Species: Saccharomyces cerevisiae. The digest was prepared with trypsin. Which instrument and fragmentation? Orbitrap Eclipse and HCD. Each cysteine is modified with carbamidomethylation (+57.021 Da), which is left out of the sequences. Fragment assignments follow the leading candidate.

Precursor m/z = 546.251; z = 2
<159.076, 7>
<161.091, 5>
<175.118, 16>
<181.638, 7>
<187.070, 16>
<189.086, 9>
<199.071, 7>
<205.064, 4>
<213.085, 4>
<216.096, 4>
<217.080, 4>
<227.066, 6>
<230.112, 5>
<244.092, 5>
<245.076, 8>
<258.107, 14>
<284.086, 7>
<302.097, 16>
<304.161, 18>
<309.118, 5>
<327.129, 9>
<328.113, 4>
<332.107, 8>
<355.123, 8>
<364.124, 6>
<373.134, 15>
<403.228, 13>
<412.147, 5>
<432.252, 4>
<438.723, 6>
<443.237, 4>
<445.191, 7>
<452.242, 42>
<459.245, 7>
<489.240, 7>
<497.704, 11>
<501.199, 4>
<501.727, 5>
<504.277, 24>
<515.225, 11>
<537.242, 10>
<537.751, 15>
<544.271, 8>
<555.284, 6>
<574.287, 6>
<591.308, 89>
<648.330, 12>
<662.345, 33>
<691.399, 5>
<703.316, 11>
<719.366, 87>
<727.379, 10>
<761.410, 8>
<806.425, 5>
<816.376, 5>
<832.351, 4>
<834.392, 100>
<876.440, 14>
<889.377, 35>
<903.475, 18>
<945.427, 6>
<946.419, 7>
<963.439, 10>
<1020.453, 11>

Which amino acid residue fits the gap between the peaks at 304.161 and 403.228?
A difference of 99.067 is observed; it matches valine (V), residue mass 99.068.

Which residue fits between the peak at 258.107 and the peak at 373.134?
The gap comes to 115.027. The residue that fits is aspartate (D), residue mass 115.027.

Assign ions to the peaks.
834.392 = y8 | 591.308 = y5 | 719.366 = y7 | 662.345 = y6 | 504.277 = y4 | 304.161 = y2 | 187.070 = int. GE | 175.118 = y1 | 302.097 = int. GED | 373.134 = b4 | 258.107 = b3 | 403.228 = y3 | 1020.453 = y10 | 963.439 = y9 | 537.242 = parent-H2O(2+) | 189.086 = int. ST | 355.123 = b4-H2O | 245.076 = int. ED | 284.086 = int. GED-H2O | 159.076 = int. AS | 227.066 = int. ED-H2O | 945.427 = y9-H2O | 574.287 = y5-NH3 | 230.112 = a3 | 816.376 = y8-H2O | 501.727 = y10-H2O(2+) | 244.092 = int. DGA | 412.147 = b5-H2O | 161.091 = int. ST-CO | 216.096 = int. GAS

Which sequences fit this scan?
{"AGEDGASTVER": "99%"}
Probable second peptide in the scan: DTDLTDREK/2 at m/z 546.76, with 217.080 = b2 | 332.107 = b3 | 432.252 = y3 | 445.191 = b4 | 648.330 = y5 | 761.410 = y6 | 876.440 = y7